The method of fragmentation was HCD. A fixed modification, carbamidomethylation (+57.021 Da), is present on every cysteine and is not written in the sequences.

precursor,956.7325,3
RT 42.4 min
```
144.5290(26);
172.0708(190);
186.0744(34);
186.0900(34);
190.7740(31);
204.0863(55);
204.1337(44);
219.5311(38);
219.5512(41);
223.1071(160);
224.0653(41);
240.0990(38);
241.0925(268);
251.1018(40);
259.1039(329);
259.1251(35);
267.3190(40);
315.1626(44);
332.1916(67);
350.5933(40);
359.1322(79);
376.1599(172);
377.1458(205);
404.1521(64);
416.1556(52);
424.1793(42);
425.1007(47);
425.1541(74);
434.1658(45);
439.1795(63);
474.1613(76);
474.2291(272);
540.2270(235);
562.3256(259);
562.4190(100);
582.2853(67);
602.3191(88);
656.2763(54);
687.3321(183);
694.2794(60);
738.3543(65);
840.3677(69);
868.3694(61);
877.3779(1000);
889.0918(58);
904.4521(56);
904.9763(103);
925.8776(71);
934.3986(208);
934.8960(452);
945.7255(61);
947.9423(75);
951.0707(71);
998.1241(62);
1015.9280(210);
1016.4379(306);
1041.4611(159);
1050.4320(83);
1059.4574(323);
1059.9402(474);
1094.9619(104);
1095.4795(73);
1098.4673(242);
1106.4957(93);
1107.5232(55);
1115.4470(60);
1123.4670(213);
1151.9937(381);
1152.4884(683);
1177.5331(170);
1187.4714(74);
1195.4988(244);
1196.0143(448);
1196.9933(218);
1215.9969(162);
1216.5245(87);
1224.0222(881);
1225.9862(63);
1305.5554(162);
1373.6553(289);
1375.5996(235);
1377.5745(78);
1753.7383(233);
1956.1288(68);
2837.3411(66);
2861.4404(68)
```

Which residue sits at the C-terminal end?
That is lysine (K).

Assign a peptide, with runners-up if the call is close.
  GNSYGSGGASYNPGSHGGYGGGSGGGSSYQGK - confident

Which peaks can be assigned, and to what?
204.13 y2
332.19 y3
582.29 y5
1041.46 y12
1098.47 y13
1375.60 y16
1753.74 y20
877.38 y20++
934.40 y21++
1015.93 y22++
1059.46 y23++
1094.96 y24++
1123.47 y25++
1151.99 y26++
1195.50 y27++
1224.02 y28++
1305.56 y29++
172.07 b2
259.10 b3
1115.45 b12
1187.47 b28++
315.16 y3-NH3
868.37 y20-H2O++
925.88 y21-NH3++
1050.43 y23-H2O++
241.09 b3-H2O
404.15 b4-H2O
951.07 p-NH3+++
223.11 internal SY-CO
251.10 internal SY
934.90 y21++ isotope
1016.44 y22++ isotope
1152.49 y26++ isotope

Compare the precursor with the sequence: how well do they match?
theoretical_mz=956.7329; error=-0.4 ppm.

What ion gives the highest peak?
The annotation at m/z 877.3779 is y20++, which stands for the last 20 residues (PGSHGGYGGGSGGGSSYQGK), charge 2+.